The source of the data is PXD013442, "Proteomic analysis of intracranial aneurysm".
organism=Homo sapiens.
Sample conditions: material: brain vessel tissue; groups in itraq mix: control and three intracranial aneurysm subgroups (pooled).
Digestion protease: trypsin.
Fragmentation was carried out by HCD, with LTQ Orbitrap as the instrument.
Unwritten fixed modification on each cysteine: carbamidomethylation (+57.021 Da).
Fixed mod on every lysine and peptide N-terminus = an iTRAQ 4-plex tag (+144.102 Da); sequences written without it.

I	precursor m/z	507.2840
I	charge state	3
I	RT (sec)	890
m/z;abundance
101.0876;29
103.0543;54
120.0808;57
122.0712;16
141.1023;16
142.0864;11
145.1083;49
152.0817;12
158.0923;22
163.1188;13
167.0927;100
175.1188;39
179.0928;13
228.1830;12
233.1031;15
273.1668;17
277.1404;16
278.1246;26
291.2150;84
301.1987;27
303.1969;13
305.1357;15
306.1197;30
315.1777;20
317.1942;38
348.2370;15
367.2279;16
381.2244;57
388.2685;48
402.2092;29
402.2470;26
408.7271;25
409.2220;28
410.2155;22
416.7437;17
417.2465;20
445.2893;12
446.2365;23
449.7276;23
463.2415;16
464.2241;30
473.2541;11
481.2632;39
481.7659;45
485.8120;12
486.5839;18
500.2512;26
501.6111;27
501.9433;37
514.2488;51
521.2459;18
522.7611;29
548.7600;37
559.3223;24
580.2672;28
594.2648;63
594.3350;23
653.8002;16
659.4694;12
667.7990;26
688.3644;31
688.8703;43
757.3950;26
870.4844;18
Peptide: SKEQAELEAAR (very high)
Chemical formula: C58[13C]6H110N18[15N]2O22
Theoretical neutral mass: 1518.8246 Da
Cleavages seen: 6 of 10
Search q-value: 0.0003
From protein: Plectin (PLEC, Q15149)
Protein positions: 2098-2108
Species: Homo sapiens
Precursor neutral mass: 1518.830 Da
Order not fixed by the main ion series: S1-Q4
Peak annotations:
b4(2+) 381.22
intact tag 145.11
b6(2+) M+1 481.77
y1 175.12
b6(2+) 481.26
y3 317.19
precursor-NH3(3+) M+1 501.94
y6 688.36
precursor-NH3(3+) 501.61
y5 559.32
y4 446.24
y1-NH3 158.09
b5(2+) 416.74